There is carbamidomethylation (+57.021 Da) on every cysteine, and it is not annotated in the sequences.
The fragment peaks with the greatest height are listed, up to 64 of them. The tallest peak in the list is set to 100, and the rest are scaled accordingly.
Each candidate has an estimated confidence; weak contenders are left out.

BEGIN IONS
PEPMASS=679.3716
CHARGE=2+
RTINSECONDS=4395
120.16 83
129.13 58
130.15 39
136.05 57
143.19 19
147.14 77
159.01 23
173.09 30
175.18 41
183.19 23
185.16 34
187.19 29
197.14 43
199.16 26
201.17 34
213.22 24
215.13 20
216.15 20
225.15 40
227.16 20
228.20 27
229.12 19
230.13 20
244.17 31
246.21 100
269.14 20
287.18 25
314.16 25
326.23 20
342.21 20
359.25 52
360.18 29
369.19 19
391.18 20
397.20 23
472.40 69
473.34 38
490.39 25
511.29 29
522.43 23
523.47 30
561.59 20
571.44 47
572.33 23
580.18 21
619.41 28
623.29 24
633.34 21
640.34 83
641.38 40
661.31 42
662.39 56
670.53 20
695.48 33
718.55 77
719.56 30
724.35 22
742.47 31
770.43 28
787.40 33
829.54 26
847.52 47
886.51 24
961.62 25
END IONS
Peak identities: 147.14 = y1 +K, 246.21 = y2 +V, 359.25 = y3 +I, 472.40 = y4 +L, 571.44 = y5 +V, 718.55 = y6 +F, 847.52 = y7 +E, 961.62 = y8 +N, 225.15 = b2 +[Gln->pyro-Glu]-QL, 397.20 = b4 +GD, 511.29 = b5 +N, 640.34 = b6 +E, 787.40 = b7 +F, 886.51 = b8 +V, 129.13 = y1-H2O, 228.20 = y2-H2O, 829.54 = y7-H2O, 623.29 = b6-NH3, 197.14 = a2, 369.19 = a4, 670.53 = prec-H2O²⁺, 120.16 = imm(F), 572.33 = y5 13C, 641.38 = b6 13C, 719.56 = y6 13C
Best hit: [Gln->pyro-Glu]-QLGDNEFVLIVK
Estimated confidence: 0.99
Formula: C63H100N14O19
Calculated mass: 1356.7289 Da
Precursor error: -0.2 ppm
Backbone bonds with an ion: 9 of 11
Protein: Dystroglycan 1 (A0A913WY11)
Location: 839-850
Taxon: Exaiptasia diaphana
Measured neutral mass: 1356.729 Da

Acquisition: The biological material was derived from Exaiptasia diaphana. For digestion, trypsin was used. Peptides were fragmented with HCD and the spectra were recorded on Orbitrap Fusion Lumos. Low-resolution MS/MS; allow 0.5 m/z on fragment masses.